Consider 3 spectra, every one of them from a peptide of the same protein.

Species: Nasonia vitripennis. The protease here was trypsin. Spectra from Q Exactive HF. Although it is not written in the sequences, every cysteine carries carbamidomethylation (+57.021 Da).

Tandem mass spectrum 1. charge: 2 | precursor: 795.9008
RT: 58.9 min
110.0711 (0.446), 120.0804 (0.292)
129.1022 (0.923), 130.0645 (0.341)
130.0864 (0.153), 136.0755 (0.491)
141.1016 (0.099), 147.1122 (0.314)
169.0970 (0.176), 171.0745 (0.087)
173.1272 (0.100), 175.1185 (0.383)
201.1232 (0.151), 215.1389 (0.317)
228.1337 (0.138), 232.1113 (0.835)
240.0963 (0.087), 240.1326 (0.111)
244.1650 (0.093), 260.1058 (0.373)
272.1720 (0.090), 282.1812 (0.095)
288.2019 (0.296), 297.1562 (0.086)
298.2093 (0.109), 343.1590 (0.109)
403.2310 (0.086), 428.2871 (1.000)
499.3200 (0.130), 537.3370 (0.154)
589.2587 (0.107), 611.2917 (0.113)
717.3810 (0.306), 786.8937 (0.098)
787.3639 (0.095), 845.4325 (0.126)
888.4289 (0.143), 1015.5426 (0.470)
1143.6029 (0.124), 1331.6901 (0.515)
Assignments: 175.12 = y1; 288.20 = y2; 403.23 = y3; 717.38 = y6; 845.43 = y7; 1015.54 = y9; 1143.60 = y10; 1331.69 = y12; 260.11 = b2; 232.11 = a2; 786.89 = parent-H2O++; 343.16 = internal LND
Ranking:
1) CVSTQGLQSLNDLR, almost certain

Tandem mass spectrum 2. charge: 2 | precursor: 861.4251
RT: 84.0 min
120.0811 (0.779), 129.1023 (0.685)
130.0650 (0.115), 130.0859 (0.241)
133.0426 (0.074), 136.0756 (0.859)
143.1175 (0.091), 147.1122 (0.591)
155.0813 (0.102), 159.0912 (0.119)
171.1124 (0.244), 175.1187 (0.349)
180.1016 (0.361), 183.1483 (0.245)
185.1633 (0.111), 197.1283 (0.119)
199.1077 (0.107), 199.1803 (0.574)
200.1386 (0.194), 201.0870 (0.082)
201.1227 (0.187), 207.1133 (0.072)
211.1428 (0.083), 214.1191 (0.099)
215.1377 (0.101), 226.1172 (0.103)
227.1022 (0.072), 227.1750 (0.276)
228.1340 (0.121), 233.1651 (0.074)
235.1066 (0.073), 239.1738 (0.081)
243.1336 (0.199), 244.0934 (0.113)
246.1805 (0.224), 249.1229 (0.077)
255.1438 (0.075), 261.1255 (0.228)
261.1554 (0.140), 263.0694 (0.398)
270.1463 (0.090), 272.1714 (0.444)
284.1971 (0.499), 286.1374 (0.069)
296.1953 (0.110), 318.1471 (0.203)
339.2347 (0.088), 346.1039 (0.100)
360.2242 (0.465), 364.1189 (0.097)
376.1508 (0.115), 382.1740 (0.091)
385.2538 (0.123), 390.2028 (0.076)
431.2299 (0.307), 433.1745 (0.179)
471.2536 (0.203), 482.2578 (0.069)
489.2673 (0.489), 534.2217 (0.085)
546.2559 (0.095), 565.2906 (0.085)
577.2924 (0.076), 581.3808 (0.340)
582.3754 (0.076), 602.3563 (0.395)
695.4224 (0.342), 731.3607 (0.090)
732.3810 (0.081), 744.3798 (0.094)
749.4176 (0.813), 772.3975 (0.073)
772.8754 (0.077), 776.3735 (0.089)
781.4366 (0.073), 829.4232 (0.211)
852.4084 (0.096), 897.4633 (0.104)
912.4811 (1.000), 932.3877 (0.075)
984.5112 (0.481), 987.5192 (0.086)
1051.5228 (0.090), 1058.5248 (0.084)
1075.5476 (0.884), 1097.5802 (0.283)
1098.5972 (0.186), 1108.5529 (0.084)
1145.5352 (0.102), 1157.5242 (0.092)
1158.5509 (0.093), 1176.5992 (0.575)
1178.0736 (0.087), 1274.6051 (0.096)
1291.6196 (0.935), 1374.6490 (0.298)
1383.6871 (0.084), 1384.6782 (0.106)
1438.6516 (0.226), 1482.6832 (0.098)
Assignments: 147.11 = y1; 246.18 = y2; 360.22 = y3; 489.27 = y4; 602.36 = y5; 749.42 = y6; 912.48 = y7; 1075.55 = y8; 1176.60 = y9; 1291.62 = y10; 1438.65 = y11; 776.37 = y12++; 171.11 = b2; 284.20 = b3; 431.23 = b4; 546.26 = b5; 129.10 = y1-H2O; 130.09 = y1-NH3; 471.25 = y4-H2O; 1058.52 = y8-NH3; 1274.61 = y10-NH3; 1374.65 = y11-CH4SO; 482.26 = b5-CH4SO; 143.12 = a2; 829.42 = parent-CH4SO++; 214.12 = internal NV; 215.14 = internal LE-CO; 243.13 = internal LE; 244.09 = internal EN; 261.13 = internal LM[+15.9949]; 263.07 = internal M[+15.9949]D; 318.15 = internal GLM[+15.9949]; 346.10 = internal M[+15.9949]DT-H2O; 364.12 = internal M[+15.9949]DT; 376.15 = internal LM[+15.9949]D; 390.20 = internal FLE; 433.17 = internal GLM[+15.9949]D; 120.08 = imm(F); 136.08 = imm(Y)
Ranking:
1) LGLM[+15.9949]DTYYFLENVK, almost certain
Apparently also in the isolation window: LISFFAEAFNKDVISSDNPVLPR/3 at m/z 860.46, with 175.12 = y1; 227.18 = b2; 272.17 = y2; 385.25 = y3; 581.38 = y5; 695.42 = y6; 984.51 = y9; 1383.69 = b12

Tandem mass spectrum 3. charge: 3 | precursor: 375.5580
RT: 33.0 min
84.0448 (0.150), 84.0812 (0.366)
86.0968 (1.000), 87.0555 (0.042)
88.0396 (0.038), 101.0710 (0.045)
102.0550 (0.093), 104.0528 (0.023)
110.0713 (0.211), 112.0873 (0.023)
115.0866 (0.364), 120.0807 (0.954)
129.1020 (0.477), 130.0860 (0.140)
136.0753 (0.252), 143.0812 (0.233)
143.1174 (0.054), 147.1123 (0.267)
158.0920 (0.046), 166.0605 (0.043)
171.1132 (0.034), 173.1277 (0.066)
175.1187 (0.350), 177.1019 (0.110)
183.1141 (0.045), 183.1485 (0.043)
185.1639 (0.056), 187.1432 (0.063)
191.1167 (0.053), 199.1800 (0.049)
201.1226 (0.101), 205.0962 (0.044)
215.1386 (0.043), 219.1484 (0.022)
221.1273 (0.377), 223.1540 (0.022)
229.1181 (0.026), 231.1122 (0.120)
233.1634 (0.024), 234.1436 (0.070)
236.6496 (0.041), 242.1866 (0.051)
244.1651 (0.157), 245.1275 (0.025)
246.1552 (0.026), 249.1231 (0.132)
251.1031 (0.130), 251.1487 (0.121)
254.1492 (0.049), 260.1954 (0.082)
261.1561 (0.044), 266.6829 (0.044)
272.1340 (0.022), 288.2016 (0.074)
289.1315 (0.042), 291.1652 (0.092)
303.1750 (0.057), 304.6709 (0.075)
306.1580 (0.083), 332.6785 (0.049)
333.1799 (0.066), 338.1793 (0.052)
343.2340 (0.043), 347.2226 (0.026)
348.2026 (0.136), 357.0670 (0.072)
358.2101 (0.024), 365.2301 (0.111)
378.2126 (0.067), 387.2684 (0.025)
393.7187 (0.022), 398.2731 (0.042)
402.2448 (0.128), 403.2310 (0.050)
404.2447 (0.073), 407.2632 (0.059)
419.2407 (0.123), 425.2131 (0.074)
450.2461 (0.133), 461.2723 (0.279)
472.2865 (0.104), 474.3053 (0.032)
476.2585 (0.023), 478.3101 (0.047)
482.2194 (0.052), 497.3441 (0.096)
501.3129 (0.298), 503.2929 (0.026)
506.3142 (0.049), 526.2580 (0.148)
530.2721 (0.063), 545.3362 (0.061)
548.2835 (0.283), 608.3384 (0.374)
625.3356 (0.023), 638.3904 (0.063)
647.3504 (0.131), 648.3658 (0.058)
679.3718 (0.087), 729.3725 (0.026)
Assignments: 175.12 = y1; 306.16 = y2; 419.24 = y3; 548.28 = y4; 647.35 = y5; 254.15 = y6+++; 365.23 = b3; 478.31 = b4; 158.09 = y1-NH3; 289.13 = y2-NH3; 530.27 = y4-H2O; 347.22 = b3-H2O; 348.20 = b3-NH3; 84.04 = imm(E-H2O); 84.08 = imm(K-NH3); 86.10 = imm(L/I); 102.06 = imm(E); 104.05 = imm(M); 110.07 = imm(H); 112.09 = imm(R-NH3)
Ranking:
1) KVHIVELMR, almost certain

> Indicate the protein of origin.
Kelch-like protein diablo (A0A7M7Q1C6).

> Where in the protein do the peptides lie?
CVSTQGLQSLNDLR (58-71), KVHIVELMR (258-266), LGLMDTYYFLENVK (270-283).

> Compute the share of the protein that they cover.
Residues covered: 37; residues in the protein: 672; coverage: 6%.